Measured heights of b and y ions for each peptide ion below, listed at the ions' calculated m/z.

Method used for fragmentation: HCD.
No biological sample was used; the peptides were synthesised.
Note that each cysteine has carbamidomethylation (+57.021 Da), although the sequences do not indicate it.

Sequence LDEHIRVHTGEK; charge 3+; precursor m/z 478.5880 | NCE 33
147.113 | 14 = y1
229.118 | 13 = b2
276.155 | 3 = y2
286.145 | 1 = y5(2+)
333.177 | 9 = y3
358.161 | 1 = b3
382.706 | 3 = b6(2+)
413.730 | 7 = y7(2+)
432.240 | 1 = b7(2+)
434.225 | 15 = y4
470.272 | 15 = y8(2+)
495.220 | 5 = b4
500.770 | 3 = b8(2+)
538.802 | 27 = y9(2+)
551.294 | 2 = b9(2+)
571.283 | 6 = y5
579.804 | 3 = b10(2+)
603.323 | 38 = y10(2+)
608.304 | 2 = b5
644.326 | 11 = b11(2+)
660.836 | 100 = y11(2+)
670.352 | 4 = y6
764.405 | 2 = b6
826.453 | 3 = y7
863.473 | 2 = b7
939.537 | 4 = y8
1000.532 | 1 = b8
1076.596 | 1 = y9

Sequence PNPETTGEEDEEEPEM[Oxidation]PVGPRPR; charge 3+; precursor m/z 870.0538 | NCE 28
175.119 | 4 = y1
212.103 | 92 = b2
389.738 | 3 = y7(2+)
438.198 | 4 = b4
576.303 | 10 = y10(2+)
640.824 | 4 = y11(2+)
705.346 | 5 = y12(2+)
769.867 | 12 = y13(2+)
826.358 | 4 = b8
827.380 | 5 = y14(2+)
891.902 | 8 = y15(2+)
984.934 | 23 = y17(2+)
1035.458 | 20 = y18(2+)
1085.981 | 22 = y19(2+)
1150.503 | 10 = y20(2+)
1199.029 | 100 = y21(2+)
1256.051 | 8 = y22(2+)

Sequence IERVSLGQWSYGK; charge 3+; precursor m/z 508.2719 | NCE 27
147.113 | 4 = y1
204.134 | 17 = y2
293.171 | 4 = b5(2+)
320.658 | 11 = y5(2+)
367.198 | 23 = y3
384.687 | 3 = y6(2+)
413.198 | 3 = y7(2+)
442.253 | 10 = b8(2+)
454.230 | 61 = y4
498.303 | 6 = b4
535.293 | 4 = b9(2+)
585.336 | 62 = b5
640.309 | 100 = y5
640.841 | 18 = y11(2+)
698.420 | 44 = b6
705.362 | 42 = y12(2+)
755.441 | 44 = b7
768.367 | 12 = y6
825.389 | 42 = y7
883.500 | 44 = b8

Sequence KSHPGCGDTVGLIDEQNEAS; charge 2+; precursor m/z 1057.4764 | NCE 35
106.050 | 9 = y1
177.087 | 7 = y2
216.134 | 18 = b2
353.193 | 100 = b3
420.173 | 8 = y4
548.746 | 57 = b11(2+)
605.288 | 95 = b12(2+)
661.830 | 31 = b13(2+)
667.298 | 13 = b6
719.343 | 39 = b14(2+)
724.320 | 10 = b7
783.865 | 20 = b15(2+)
839.346 | 64 = b8
847.894 | 22 = b16(2+)
904.915 | 21 = b17(2+)
940.394 | 25 = b9
969.437 | 18 = b18(2+)
1039.463 | 67 = b10
1096.484 | 53 = b11
1209.568 | 85 = b12
1322.652 | 46 = b13
1437.679 | 12 = b14

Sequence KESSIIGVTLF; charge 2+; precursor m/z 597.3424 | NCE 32
166.086 | 80 = y1
258.145 | 22 = b2
279.170 | 52 = y2
329.692 | 2 = b6(2+)
345.177 | 5 = b3
358.203 | 11 = b7(2+)
380.218 | 9 = y3
407.737 | 6 = b8(2+)
432.209 | 3 = b4
458.261 | 39 = b9(2+)
545.293 | 40 = b5
649.392 | 2 = y6
658.377 | 84 = b6
715.398 | 62 = b7
814.467 | 73 = b8
915.515 | 100 = b9
1028.599 | 27 = b10

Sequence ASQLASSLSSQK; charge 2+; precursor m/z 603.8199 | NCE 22
147.113 | 9 = y1
159.076 | 7 = b2
275.171 | 3 = y2
287.135 | 45 = b3
362.203 | 18 = y3
400.219 | 49 = b4
449.235 | 27 = y4
471.256 | 43 = b5
524.785 | 43 = y10(2+)
558.288 | 11 = b6
562.320 | 11 = y5
568.301 | 14 = y11(2+)
645.320 | 4 = b7
649.352 | 29 = y6
736.384 | 82 = y7
758.404 | 7 = b8
807.421 | 100 = y8
845.436 | 6 = b9
920.505 | 44 = y9
1048.563 | 4 = y10